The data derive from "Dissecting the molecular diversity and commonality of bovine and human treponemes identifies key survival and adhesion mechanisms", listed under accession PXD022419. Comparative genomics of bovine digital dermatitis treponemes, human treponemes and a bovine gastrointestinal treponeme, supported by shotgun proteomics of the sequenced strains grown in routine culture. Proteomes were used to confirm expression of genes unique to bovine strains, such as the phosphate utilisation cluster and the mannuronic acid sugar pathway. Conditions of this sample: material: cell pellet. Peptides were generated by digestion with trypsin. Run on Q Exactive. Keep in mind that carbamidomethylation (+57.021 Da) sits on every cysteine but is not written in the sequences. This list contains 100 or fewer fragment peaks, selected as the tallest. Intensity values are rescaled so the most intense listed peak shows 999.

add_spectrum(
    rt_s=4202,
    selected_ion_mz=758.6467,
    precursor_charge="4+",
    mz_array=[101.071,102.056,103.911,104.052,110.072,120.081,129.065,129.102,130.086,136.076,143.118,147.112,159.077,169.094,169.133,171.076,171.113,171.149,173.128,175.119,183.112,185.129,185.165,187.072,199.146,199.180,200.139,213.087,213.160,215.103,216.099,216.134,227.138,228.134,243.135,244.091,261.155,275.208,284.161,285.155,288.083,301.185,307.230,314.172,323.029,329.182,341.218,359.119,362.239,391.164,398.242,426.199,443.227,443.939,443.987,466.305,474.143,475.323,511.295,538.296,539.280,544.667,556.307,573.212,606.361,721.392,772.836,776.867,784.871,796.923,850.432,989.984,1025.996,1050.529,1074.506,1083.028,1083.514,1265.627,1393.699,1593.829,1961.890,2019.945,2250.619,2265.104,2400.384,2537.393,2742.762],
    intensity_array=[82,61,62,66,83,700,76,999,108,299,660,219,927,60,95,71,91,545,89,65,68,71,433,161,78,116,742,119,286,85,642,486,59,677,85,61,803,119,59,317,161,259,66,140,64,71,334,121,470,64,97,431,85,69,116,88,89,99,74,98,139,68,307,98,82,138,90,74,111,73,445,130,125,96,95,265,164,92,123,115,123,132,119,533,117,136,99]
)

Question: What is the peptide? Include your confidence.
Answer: SAGINLIVVDAGDDVAKQTNSIEDMISKK
Conf.: confident, 99%

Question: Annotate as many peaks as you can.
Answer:
129.10: y1-H2O
159.08: b2
216.10: b3
362.24: y3
850.43: y7
426.20: b5-NH3
341.22: int. INL
285.16: int. GIN
556.31: b6
1083.03: y20²⁺
301.19: a4
147.11: y1
288.08: int. GDD
314.17: int. VVD
539.28: b6-NH3
721.39: y6
989.98: y18²⁺
1393.70: y12
359.12: int. DAGD
275.21: y2
130.09: y1-NH3
475.32: y4
538.30: b6-H2O
398.24: int. GINL
1050.53: y9
1074.51: y20-NH3²⁺
1265.63: y11
443.23: b5
101.07: immonium Q
606.36: y5
796.92: y14²⁺
329.18: b4
104.05: immonium M
244.09: int. DAG
102.06: immonium E

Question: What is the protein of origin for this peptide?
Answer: D-ribose ABC transporter substrate-binding protein (FUT82_10675, A0AAE6M819, Treponema phagedenis), residues 57 to 85; number of other genes with the same peptide: 1.